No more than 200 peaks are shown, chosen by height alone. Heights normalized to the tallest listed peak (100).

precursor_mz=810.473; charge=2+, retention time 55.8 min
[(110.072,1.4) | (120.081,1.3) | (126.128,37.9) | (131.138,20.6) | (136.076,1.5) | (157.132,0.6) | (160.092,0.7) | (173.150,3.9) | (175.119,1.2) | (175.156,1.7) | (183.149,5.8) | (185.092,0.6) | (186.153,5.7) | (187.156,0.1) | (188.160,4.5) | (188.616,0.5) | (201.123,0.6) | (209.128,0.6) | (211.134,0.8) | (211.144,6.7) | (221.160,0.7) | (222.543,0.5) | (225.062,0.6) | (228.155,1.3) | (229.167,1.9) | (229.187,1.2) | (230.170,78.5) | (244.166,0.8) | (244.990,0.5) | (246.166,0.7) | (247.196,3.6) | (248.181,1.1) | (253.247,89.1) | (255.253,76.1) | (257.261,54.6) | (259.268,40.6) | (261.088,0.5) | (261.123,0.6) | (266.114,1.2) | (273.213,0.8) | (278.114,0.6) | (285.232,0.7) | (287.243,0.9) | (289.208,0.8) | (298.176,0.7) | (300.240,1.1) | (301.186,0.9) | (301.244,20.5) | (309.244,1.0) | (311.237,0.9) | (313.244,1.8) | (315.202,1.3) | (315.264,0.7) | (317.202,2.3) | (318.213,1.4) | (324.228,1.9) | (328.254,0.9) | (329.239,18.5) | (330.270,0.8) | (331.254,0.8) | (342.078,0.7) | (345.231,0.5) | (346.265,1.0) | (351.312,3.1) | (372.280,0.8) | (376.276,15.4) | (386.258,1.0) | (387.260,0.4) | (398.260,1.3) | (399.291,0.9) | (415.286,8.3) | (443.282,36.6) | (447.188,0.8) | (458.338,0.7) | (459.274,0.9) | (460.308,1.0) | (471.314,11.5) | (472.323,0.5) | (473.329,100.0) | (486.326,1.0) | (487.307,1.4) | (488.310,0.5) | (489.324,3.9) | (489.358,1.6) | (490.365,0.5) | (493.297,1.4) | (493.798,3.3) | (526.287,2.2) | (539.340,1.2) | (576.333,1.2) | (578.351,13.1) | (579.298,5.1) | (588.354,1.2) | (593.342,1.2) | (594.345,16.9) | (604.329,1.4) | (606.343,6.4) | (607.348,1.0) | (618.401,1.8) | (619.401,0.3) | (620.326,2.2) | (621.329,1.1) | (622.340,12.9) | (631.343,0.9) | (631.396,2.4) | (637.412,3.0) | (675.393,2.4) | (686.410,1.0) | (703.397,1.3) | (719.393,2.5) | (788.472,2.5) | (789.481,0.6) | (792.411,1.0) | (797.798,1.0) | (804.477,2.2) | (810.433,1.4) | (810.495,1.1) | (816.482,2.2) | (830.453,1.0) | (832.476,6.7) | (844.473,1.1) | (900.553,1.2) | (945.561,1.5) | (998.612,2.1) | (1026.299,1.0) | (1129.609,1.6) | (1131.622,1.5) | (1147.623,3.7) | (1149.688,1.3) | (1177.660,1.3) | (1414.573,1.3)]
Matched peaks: -
First choice: unassigned

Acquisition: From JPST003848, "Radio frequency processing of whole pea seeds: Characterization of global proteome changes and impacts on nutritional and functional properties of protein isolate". The sample analysed here came from Lathyrus oleraceus subsp. oleraceus. Experimental condition: material: seed protein isolate. The proteins were cleaved with trypsin. Instrument for these spectra: Q Exactive.